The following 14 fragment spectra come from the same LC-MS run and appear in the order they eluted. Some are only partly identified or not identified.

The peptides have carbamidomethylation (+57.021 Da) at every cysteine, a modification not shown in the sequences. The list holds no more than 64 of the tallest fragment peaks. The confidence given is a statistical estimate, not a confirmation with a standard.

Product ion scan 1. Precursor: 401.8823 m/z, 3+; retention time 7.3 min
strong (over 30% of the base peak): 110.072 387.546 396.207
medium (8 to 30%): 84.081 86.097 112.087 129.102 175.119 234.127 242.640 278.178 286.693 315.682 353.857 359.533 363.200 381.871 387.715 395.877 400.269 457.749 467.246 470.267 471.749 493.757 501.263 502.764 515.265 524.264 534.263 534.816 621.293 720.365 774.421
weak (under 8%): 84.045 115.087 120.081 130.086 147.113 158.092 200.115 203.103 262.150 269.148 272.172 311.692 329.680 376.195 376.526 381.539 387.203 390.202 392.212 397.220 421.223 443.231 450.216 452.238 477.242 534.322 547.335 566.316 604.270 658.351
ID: [Carbamyl]-RQRVSGNTSR
How sure: 99%
Also possible: none found
Elemental formula: C45H82N22O17; Protein match: Heterogeneous nuclear ribonucleoproteins C1/C2 (HNRNPC, P07910); Protein's organism: Homo sapiens
Explained peaks:
| m/z | ion |
|---|---|
| 175.119 | y1 |
| 262.150 | y2 |
| 363.200 | y3 |
| 477.242 | y4 |
| 534.263 | y5 |
| 621.293 | y6 |
| 720.365 | y7 |
| 502.764 | y9++ |
| 200.115 | b1 |
| 242.640 | b3++ |
| 421.223 | b7++ |
| 471.749 | b8++ |
| 515.265 | b9++ |
| 158.092 | y1-NH3 |
| 604.270 | y6-NH3 |
| 493.757 | y9-H2O++ |
| 467.246 | b3-NH3 |
| 234.127 | b3-NH3++ |
| 566.316 | b4-NH3 |
| 395.877 | prec-H2O+++ |
| 396.207 | prec-NH3+++ |
| 84.045 | imm. Q-NH3 |
| 112.087 | imm. R-NH3 |

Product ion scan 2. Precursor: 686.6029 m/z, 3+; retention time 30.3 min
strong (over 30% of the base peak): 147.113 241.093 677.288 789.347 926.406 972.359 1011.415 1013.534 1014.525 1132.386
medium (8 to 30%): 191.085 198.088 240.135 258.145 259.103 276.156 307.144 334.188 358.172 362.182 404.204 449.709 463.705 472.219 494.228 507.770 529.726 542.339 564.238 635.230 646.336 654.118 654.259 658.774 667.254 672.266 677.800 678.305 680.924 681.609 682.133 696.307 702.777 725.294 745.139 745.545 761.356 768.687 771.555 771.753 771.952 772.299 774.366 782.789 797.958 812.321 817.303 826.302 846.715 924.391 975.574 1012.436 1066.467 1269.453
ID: [Carbamyl]-GFRCPQHCCSACSMEK
How sure: 99%
Also possible: none found
Elemental formula: C79H124N28O27S5; Protein match: Histone-lysine N-methyltransferase NSD3 (NSD3, Q9BZ95); Protein's organism: Homo sapiens
Explained peaks:
| m/z | ion |
|---|---|
| 147.113 | y1 |
| 276.156 | y2 |
| 494.228 | y4 |
| 654.259 | y5 |
| 725.294 | y6 |
| 812.321 | y7 |
| 972.359 | y8 |
| 1132.386 | y9 |
| 1269.453 | y10 |
| 635.230 | y10++ |
| 404.204 | b3 |
| 564.238 | b4 |
| 789.347 | b6 |
| 926.406 | b7 |
| 463.705 | b7++ |
| 667.254 | b10++ |
| 702.777 | b11++ |
| 782.789 | b12++ |
| 826.302 | b13++ |
| 258.145 | y2-H2O |
| 817.303 | b13-H2O++ |
| 761.356 | a6 |
| 680.924 | prec-NH3+++ |

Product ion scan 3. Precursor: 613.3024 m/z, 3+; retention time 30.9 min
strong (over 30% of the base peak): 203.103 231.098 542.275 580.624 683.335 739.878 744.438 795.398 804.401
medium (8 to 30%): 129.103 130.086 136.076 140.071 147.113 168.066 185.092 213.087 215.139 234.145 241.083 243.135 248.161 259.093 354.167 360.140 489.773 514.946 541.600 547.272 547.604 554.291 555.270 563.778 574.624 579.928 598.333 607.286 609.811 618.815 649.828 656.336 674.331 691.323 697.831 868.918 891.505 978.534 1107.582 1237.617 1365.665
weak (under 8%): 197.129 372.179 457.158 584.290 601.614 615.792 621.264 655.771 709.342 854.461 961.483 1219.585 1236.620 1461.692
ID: TEELEEESFPERSKK
How sure: 99%
Also possible: none found
Elemental formula: C78H124N20O31; Protein match: Thyroid hormone receptor-associated protein 3 (THRAP3, Q9Y2W1); Protein's organism: Homo sapiens
Explained peaks:
| m/z | ion |
|---|---|
| 147.113 | y1 |
| 744.438 | y6 |
| 891.505 | y7 |
| 978.534 | y8 |
| 489.773 | y8++ |
| 1107.582 | y9 |
| 554.291 | y9++ |
| 1236.620 | y10 |
| 618.815 | y10++ |
| 1365.665 | y11 |
| 683.335 | y11++ |
| 739.878 | y12++ |
| 804.401 | y13++ |
| 868.918 | y14++ |
| 231.098 | b2 |
| 360.140 | b3 |
| 129.103 | y1-H2O |
| 130.086 | y1-NH3 |
| 1219.585 | y10-NH3 |
| 609.811 | y10-H2O++ |
| 674.331 | y11-H2O++ |
| 795.398 | y13-H2O++ |
| 213.087 | b2-H2O |
| 203.103 | a2 |
| 215.139 | int. EL-CO |
| 241.083 | int. EE-H2O |
| 243.135 | int. EL |
| 259.093 | int. EE |
| 354.167 | int. EEL-H2O |
| 372.179 | int. EEL |
| 598.333 | int. PERSK |

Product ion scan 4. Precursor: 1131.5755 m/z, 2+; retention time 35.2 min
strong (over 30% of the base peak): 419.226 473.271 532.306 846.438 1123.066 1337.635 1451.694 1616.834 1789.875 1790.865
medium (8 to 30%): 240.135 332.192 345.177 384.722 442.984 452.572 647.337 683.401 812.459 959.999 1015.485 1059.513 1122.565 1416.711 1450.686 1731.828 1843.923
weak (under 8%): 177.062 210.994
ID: KSEKPLENGTGFQAQDISGQK
How sure: 90%
Also possible: none found
Elemental formula: C96H156N28O35; Protein match: E3 SUMO-protein ligase RanBP2 (RANBP2, P49792); Protein's organism: Homo sapiens
Explained peaks:
| m/z | ion |
|---|---|
| 332.192 | y3 |
| 419.226 | y4 |
| 532.306 | y5 |
| 647.337 | y6 |
| 846.438 | y8 |
| 1450.686 | y14 |
| 1789.875 | y17 |
| 345.177 | b3 |
| 473.271 | b4 |
| 683.401 | b6 |
| 812.459 | b7 |
| 1416.711 | b13 |
| 1843.923 | b17 |
| 1015.485 | y19-NH3++ |
| 1122.565 | prec-H2O++ |
| 1123.066 | prec-NH3++ |
| 1790.865 | y17 isotope |

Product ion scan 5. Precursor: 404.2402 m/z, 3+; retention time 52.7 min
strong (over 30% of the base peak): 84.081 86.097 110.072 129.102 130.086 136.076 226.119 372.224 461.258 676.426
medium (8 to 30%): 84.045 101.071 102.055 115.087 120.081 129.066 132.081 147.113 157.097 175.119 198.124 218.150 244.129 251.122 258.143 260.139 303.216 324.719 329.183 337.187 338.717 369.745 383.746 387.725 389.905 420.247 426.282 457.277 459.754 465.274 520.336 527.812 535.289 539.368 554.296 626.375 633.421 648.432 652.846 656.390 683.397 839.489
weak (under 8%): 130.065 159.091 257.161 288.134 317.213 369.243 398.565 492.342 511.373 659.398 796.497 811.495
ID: [Carbamyl]-LLRLHYPQK
How sure: 99%
Also possible: none found
Elemental formula: C56H91N17O13; Protein match: Procollagen-lysine,2-oxoglutarate 5-dioxygenase 1 (PLOD1, Q02809); Protein's organism: Homo sapiens
Explained peaks:
| m/z | ion |
|---|---|
| 147.113 | y1 |
| 372.224 | y3 |
| 535.289 | y4 |
| 527.812 | y8++ |
| 157.097 | b1 |
| 426.282 | b3 |
| 539.368 | b4 |
| 676.426 | b5 |
| 338.717 | b5++ |
| 839.489 | b6 |
| 420.247 | b6++ |
| 130.086 | y1-NH3 |
| 257.161 | y2-H2O |
| 258.143 | y2-NH3 |
| 659.398 | b5-NH3 |
| 129.102 | a1 |
| 511.373 | a4 |
| 648.432 | a5 |
| 811.495 | a6 |
| 398.565 | prec-NH3+++ |
| 198.124 | int. PQ-CO |
| 226.119 | int. PQ |
| 520.336 | int. LRLH |
| 84.045 | imm. Q-NH3 |
| 84.081 | imm. K-NH3 |
| 86.097 | imm. L/I |
| 101.071 | imm. Q |
| 110.072 | imm. H |
| 136.076 | imm. Y |

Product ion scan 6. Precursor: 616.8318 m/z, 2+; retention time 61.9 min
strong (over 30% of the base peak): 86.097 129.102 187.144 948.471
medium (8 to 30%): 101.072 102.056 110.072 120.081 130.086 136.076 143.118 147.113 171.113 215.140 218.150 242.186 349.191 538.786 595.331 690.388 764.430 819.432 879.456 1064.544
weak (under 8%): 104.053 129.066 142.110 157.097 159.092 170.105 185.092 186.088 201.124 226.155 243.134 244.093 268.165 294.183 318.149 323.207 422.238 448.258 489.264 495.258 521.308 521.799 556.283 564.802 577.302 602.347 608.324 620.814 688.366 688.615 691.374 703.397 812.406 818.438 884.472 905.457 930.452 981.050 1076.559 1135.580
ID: [Carbamyl]-LKEEIEVMAK
How sure: 99%
Also possible: none found
Elemental formula: C53H93N13O18S; Protein match: CAAX prenyl protease 1 homolog (ZMPSTE24, O75844); Protein's organism: Homo sapiens
Explained peaks:
| m/z | ion |
|---|---|
| 147.113 | y1 |
| 218.150 | y2 |
| 349.191 | y3 |
| 448.258 | y4 |
| 577.302 | y5 |
| 690.388 | y6 |
| 819.432 | y7 |
| 948.471 | y8 |
| 1076.559 | y9 |
| 538.786 | y9++ |
| 157.097 | b1 |
| 884.472 | b7 |
| 130.086 | y1-NH3 |
| 201.124 | y2-NH3 |
| 268.165 | b2-NH3 |
| 129.102 | a1 |
| 608.324 | prec-NH3++ |
| 215.140 | int. EI-CO |
| 243.134 | int. EI |
| 86.097 | imm. L/I |
| 102.056 | imm. E |
| 104.053 | imm. M |

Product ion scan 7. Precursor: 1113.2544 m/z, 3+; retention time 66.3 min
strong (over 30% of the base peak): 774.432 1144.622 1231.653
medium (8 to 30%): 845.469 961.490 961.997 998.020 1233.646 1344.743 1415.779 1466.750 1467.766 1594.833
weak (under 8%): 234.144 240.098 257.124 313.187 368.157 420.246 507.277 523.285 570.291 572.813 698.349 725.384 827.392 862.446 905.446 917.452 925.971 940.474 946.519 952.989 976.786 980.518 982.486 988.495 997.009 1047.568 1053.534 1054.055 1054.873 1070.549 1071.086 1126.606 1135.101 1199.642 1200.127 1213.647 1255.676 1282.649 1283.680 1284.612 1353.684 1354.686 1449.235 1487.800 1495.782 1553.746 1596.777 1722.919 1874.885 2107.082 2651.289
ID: ALQQEQEIEQRLQQQAALSPTTAPAVSSVSK as its M+1 isotope
How sure: 80%
Also possible: ALQQEQEIEQRLQQ[Deamidated]QAALSPTTAPAVSSVSK (prob. 10%); something unlisted (prob. 10%)
Protein match: Transcriptional repressor p66-beta (GATAD2B, Q8WXI9); Protein's organism: Homo sapiens
Explained peaks for the leading candidate:
| m/z | ion |
|---|---|
| 234.144 | y2 |
| 420.246 | y4 |
| 507.277 | y5 |
| 774.432 | y8 |
| 845.469 | y9 |
| 946.519 | y10 |
| 1047.568 | y11 |
| 1144.622 | y12 |
| 572.813 | y12++ |
| 1231.653 | y13 |
| 1344.743 | y14 |
| 1415.779 | y15 |
| 1255.676 | y24++ |
| 313.187 | b3 |
| 570.291 | b5 |
| 698.349 | b6 |
| 827.392 | b7 |
| 940.474 | b8 |
| 1353.684 | b11 |
| 1466.750 | b12 |
| 1594.833 | b13 |
| 925.971 | b15++ |
| 961.490 | b16++ |
| 997.009 | b17++ |
| 1126.606 | y12-H2O |
| 1213.647 | y13-H2O |
| 917.452 | b15-NH3++ |
| 952.989 | b16-NH3++ |
| 988.495 | b17-NH3++ |
| 257.124 | int. QQ |
| 961.997 | b16++ isotope |
| 1354.686 | b11 isotope |

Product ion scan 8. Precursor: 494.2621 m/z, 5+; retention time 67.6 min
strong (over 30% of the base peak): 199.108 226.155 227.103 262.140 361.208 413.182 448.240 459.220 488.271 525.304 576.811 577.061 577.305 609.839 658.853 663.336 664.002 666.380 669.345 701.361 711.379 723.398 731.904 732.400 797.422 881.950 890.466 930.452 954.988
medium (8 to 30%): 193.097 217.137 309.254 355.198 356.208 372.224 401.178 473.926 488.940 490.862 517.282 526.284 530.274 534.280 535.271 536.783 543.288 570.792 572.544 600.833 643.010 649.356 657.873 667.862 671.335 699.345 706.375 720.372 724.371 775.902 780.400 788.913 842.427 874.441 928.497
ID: YGIKPEWMMIHRILNHSVDK
How sure: 99%
Also possible: none found
Elemental formula: C112H175N31O28S2; Protein match: Chromodomain-helicase-DNA-binding protein 4 (CHD4, Q14839); Protein's organism: Homo sapiens
Explained peaks:
| m/z | ion |
|---|---|
| 262.140 | y2 |
| 361.208 | y3 |
| 448.240 | y4 |
| 699.345 | y6 |
| 609.839 | y10++ |
| 666.380 | y11++ |
| 731.904 | y12++ |
| 488.271 | y12+++ |
| 797.422 | y13++ |
| 890.466 | y14++ |
| 954.988 | y15++ |
| 669.345 | y16+++ |
| 874.441 | b7 |
| 600.833 | y10-H2O++ |
| 657.873 | y11-NH3++ |
| 723.398 | y12-NH3++ |
| 788.913 | y13-NH3++ |
| 881.950 | y14-NH3++ |
| 671.335 | b6-NH3 |
| 193.097 | a2 |
| 490.862 | prec-NH3^5 |
| 199.108 | int. PE-CO |
| 226.155 | int. KP |
| 227.103 | int. PE |
| 355.198 | int. KPE |
| 413.182 | int. PEW |
| 732.400 | y12++ isotope |

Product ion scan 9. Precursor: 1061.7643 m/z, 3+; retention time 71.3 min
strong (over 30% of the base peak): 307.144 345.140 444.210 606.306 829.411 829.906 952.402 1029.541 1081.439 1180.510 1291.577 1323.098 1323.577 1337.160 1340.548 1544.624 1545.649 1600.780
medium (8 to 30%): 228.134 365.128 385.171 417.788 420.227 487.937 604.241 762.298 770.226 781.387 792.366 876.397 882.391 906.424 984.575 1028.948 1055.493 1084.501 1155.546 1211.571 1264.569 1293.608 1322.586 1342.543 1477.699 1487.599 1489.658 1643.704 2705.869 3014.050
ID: SEQVCTSCEDNASAVGFCVECGEWLCK as its M+1 isotope
How sure: 90%
Also possible: none found
Elemental formula: C128H196N36O49S5; Protein match: E3 ubiquitin-protein ligase TRIM33 (TRIM33, Q9UPN9); Protein's organism: Homo sapiens
Explained peaks:
| m/z | ion |
|---|---|
| 307.144 | y2 |
| 420.227 | y3 |
| 606.306 | y4 |
| 792.366 | y6 |
| 952.402 | y7 |
| 1081.439 | y8 |
| 1180.510 | y9 |
| 1340.548 | y10 |
| 1487.599 | y11 |
| 1544.624 | y12 |
| 1643.704 | y13 |
| 345.140 | b3 |
| 444.210 | b4 |
| 604.241 | b5 |
| 228.134 | int. QV |
| 365.128 | int. GFC |

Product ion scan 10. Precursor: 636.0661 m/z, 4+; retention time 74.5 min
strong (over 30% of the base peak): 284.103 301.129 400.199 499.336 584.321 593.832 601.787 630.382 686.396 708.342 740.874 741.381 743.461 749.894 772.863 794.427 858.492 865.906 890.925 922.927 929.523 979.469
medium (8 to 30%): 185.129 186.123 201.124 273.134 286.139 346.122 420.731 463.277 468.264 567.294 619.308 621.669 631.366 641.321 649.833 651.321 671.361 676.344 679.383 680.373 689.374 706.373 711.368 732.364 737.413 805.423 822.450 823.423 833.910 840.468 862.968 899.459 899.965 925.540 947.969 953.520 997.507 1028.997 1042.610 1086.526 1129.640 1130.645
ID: AIWNVINWENVTERYM[Oxidation]ACKK
How sure: 90%
Also possible: none found
Elemental formula: C113H173N31O32S2; Protein match: Superoxide dismutase [Mn], mitochondrial (SOD2, P04179); Protein's organism: Homo sapiens
Explained peaks:
| m/z | ion |
|---|---|
| 601.787 | y9++ |
| 651.321 | y10++ |
| 708.342 | y11++ |
| 772.863 | y12++ |
| 865.906 | y13++ |
| 922.927 | y14++ |
| 979.469 | y15++ |
| 1028.997 | y16++ |
| 185.129 | b2 |
| 584.321 | b5 |
| 676.344 | y11-CH4SO++ |
| 833.910 | y13-CH4SO++ |
| 890.925 | y14-CH4SO++ |
| 567.294 | b5-NH3 |
| 680.373 | b6-NH3 |
| 794.427 | b7-NH3 |
| 400.199 | int. WNV |

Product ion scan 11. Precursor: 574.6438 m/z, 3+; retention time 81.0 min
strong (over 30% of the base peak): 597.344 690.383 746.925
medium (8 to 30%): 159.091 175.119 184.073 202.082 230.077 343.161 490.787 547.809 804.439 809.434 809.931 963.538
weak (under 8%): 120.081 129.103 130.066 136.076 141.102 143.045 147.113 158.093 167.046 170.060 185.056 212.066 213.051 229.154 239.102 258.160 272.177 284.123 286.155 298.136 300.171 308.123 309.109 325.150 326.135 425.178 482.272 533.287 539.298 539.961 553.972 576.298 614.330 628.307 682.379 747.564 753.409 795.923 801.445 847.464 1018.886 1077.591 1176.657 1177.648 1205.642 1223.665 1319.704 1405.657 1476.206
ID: NDLWVNPLRYYLR
How sure: 99%
Also possible: none found
Elemental formula: C81H120N22O20; Protein match: Testis-specific Y-encoded-like protein 2 (TSPYL2, Q9H2G4); Protein's organism: Homo sapiens
Explained peaks:
| m/z | ion |
|---|---|
| 175.119 | y1 |
| 614.330 | y4 |
| 490.787 | y7++ |
| 547.809 | y8++ |
| 597.344 | y9++ |
| 690.383 | y10++ |
| 746.925 | y11++ |
| 804.439 | y12++ |
| 230.077 | b2 |
| 343.161 | b3 |
| 628.307 | b5 |
| 158.093 | y1-NH3 |
| 753.409 | y5-NH3 |
| 963.538 | y7-NH3 |
| 482.272 | y7-NH3++ |
| 1077.591 | y8-NH3 |
| 539.298 | y8-NH3++ |
| 1176.657 | y9-NH3 |
| 795.923 | y12-NH3++ |
| 212.066 | b2-H2O |
| 213.051 | b2-NH3 |
| 325.150 | b3-H2O |
| 326.135 | b3-NH3 |
| 202.082 | a2 |
| 258.160 | int. WV-CO |
| 272.177 | int. LW-CO |
| 286.155 | int. WV |
| 300.171 | int. LW |
| 136.076 | imm. Y |
| 159.091 | imm. W |

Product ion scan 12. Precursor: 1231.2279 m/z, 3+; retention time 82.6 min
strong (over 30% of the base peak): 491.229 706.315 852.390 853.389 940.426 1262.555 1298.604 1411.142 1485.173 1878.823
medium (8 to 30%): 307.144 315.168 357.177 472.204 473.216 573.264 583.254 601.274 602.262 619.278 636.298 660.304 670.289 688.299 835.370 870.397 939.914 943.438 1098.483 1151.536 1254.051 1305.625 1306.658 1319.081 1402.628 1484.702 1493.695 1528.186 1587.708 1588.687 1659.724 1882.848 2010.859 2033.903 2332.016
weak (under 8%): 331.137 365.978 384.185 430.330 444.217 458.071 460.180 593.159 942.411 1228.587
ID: SSSLNFSFPSLPTMGQMPGHSSDTSGLSFSQPSCK as its M+1 isotope
How sure: 90%
Also possible: none found
Elemental formula: C157H240N42O55S3; Protein match: Cyclin-T1 (CCNT1, O60563); Protein's organism: Homo sapiens
Explained peaks:
| m/z | ion |
|---|---|
| 307.144 | y2 |
| 491.229 | y4 |
| 619.278 | y5 |
| 706.315 | y6 |
| 853.389 | y7 |
| 940.426 | y8 |
| 1298.604 | y12 |
| 1587.708 | y15 |
| 1878.823 | y18 |
| 939.914 | y18++ |
| 1262.555 | y24++ |
| 1319.081 | y25++ |
| 1411.142 | y27++ |
| 1528.186 | y29++ |
| 636.298 | b6 |
| 870.397 | b8 |
| 473.216 | y4-H2O |
| 601.274 | y5-H2O |
| 602.262 | y5-NH3 |
| 688.299 | y6-H2O |
| 835.370 | y7-H2O |
| 1254.051 | y24-NH3++ |
| 1402.628 | y27-NH3++ |
| 357.177 | b4-H2O |
| 472.204 | b5-NH3 |
| 852.390 | b8-H2O |
| 315.168 | int. SLN |

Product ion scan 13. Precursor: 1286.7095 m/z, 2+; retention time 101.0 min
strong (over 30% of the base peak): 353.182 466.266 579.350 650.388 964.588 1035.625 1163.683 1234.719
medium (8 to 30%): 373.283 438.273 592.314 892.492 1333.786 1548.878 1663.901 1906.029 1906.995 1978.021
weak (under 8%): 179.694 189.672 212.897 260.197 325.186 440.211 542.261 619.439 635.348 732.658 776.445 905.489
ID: QQIILANQDGGTVAGAAPTFFVILK
How sure: 90%
Also possible: none found
Elemental formula: C118H190N30O34; Protein match: MAX gene-associated protein (MGA, Q8IWI9); Protein's organism: Homo sapiens
Explained peaks:
| m/z | ion |
|---|---|
| 260.197 | y2 |
| 373.283 | y3 |
| 964.588 | y8 |
| 1035.625 | y9 |
| 1163.683 | y11 |
| 1234.719 | y12 |
| 1333.786 | y13 |
| 1548.878 | y16 |
| 1663.901 | y17 |
| 353.182 | b3-NH3 |
| 466.266 | b4-NH3 |
| 579.350 | b5-NH3 |
| 650.388 | b6-NH3 |
| 892.492 | b8-NH3 |
| 592.314 | int. PTFFV |

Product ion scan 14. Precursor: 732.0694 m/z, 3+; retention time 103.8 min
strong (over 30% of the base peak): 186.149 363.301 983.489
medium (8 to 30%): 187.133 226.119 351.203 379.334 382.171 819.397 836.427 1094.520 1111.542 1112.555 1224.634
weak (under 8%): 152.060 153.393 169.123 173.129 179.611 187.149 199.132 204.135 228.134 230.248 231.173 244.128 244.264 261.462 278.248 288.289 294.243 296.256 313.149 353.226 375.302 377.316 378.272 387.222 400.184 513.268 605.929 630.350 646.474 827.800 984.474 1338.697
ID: [Carbamyl]-SLSSLVVQLLQFQEEVFGK
How sure: 90%
Also possible: none found
Elemental formula: C100H160N24O31; Protein match: SWI/SNF complex subunit SMARCC2 (SMARCC2, Q8TAQ2); Protein's organism: Homo sapiens
Explained peaks:
| m/z | ion |
|---|---|
| 204.135 | y2 |
| 351.203 | y3 |
| 836.427 | y7 |
| 983.489 | y8 |
| 1111.542 | y9 |
| 1224.634 | y10 |
| 244.128 | b2 |
| 630.350 | b6 |
| 819.397 | y7-NH3 |
| 1094.520 | y9-NH3 |
| 226.119 | b2-H2O |
| 313.149 | b3-H2O |
| 400.184 | b4-H2O |
| 513.268 | b5-H2O |
| 1112.555 | y9 isotope |

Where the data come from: The sample was taken from Homo sapiens. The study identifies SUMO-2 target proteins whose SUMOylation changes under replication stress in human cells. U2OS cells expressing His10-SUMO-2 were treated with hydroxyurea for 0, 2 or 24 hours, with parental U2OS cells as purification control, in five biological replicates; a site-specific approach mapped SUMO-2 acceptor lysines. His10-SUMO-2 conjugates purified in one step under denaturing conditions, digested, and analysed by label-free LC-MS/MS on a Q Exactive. Sample conditions: strain: U2OS; treatment: untreated; time: 0 h; extract: His10-SUMO-2 conjugate purification (denaturing). Digestion enzyme: trypsin. The fragments were produced by HCD.